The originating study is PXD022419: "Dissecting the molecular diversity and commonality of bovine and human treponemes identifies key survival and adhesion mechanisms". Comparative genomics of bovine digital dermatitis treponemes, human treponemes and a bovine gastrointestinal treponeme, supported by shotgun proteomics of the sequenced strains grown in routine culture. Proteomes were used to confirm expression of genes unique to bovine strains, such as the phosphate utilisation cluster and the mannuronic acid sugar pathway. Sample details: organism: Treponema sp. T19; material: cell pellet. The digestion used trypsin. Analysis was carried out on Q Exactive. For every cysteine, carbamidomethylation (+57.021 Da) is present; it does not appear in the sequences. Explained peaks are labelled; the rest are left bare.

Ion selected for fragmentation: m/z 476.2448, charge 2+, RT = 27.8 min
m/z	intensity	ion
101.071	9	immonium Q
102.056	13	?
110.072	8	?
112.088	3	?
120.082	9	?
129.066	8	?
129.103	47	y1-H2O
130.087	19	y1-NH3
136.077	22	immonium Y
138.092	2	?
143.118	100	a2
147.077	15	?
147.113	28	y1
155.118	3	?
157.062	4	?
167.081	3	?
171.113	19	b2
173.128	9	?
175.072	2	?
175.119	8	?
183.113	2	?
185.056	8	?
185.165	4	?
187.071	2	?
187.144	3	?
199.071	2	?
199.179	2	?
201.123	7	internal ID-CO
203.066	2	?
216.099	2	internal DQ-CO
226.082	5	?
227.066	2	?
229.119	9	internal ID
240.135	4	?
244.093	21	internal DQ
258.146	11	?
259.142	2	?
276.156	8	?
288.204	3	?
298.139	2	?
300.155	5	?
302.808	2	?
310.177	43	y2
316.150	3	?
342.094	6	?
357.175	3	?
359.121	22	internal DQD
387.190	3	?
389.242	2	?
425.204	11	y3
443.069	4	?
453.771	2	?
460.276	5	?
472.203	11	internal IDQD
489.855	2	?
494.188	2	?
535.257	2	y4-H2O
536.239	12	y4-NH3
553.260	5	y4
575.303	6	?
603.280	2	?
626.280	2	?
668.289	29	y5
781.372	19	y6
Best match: AVIDQDYK, probability 0.99
Elemental formula: C42H66N10O15
Share of listed intensity explained: 69%
Bond coverage: 6 of 7
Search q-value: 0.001